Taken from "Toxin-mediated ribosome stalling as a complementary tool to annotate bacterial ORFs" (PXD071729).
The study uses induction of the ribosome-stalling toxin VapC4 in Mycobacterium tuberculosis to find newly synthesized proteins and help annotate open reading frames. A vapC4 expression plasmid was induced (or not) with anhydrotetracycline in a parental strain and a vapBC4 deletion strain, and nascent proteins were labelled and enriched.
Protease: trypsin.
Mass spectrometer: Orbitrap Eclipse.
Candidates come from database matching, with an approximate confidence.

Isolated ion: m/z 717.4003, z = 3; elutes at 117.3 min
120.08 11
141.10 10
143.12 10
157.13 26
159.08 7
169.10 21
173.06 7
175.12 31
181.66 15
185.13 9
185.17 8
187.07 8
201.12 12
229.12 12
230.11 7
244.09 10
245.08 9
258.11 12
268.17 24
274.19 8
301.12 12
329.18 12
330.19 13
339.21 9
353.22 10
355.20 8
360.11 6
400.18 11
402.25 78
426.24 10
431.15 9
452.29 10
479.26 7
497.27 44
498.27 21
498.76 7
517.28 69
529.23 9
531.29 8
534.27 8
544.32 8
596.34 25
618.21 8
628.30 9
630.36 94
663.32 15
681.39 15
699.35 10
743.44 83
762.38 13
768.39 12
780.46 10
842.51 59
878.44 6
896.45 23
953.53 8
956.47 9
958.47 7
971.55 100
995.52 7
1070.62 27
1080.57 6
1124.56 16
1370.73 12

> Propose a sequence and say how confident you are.
ALPAVSAAVGDQVEVLLDGGIR - 0.99

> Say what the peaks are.
y9 at 971.55, y6 at 630.36, y7 at 743.44, y4 at 402.25, y5 at 517.28, y8 at 842.51, int PAVSAA at 497.27, y1 at 175.12, y10 at 1070.62, a2 at 157.13, int PAV at 268.17, int PA at 169.10, b8 at 681.39, int GDQ at 301.12, y13 at 1370.73, int VE-CO at 201.12, int VE at 229.12, int AVSA at 329.18, int VGDQ at 400.18, int PAVSA at 426.24, b5 at 452.29, int DQ at 244.09, b4 at 353.22, int PA-CO at 141.10, b9 at 780.46, b2 at 185.13, int PAVS at 355.20, int SA at 159.08, int SAA at 230.11, int GD at 173.06, b12 at 1080.57